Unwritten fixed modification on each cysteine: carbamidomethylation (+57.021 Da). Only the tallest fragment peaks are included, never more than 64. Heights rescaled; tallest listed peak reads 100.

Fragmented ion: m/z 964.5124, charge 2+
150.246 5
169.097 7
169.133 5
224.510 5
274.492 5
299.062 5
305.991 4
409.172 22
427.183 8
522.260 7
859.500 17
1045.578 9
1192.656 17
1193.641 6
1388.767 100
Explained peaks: 1388.767 y12, 409.172 b4-H2O, 859.500 y8, 1192.656 y10, 1045.578 y9, 427.183 b4, 522.260 b5-H2O
Sequence: [Gln->pyro-Glu]-QEVSIPVFWSALTAQLR 0.90
Mods: cyclisation to pyroglutamate on the N-terminus; Theoretical neutral mass: 1927.0203 Da; Intensity explained: 81%; Bond coverage: 5 of 16; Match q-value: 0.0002; Measured neutral mass: 1927.010 Da; Residues the ladder does not order: Q1-S4, P6-V7, S10-R17

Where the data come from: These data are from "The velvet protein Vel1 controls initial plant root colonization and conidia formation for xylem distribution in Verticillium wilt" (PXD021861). Biological source: Verticillium dahliae JR2. Conditions of this sample: strain: JR2; material: mycelium; medium: potato dextrose medium; time: 72 h growth; extract: GFP-Trap affinity pull-down. The peptides result from digestion with trypsin. MS instrument: Q Exactive HF. The software merged each recognised isotope cluster into one peak at charge 1.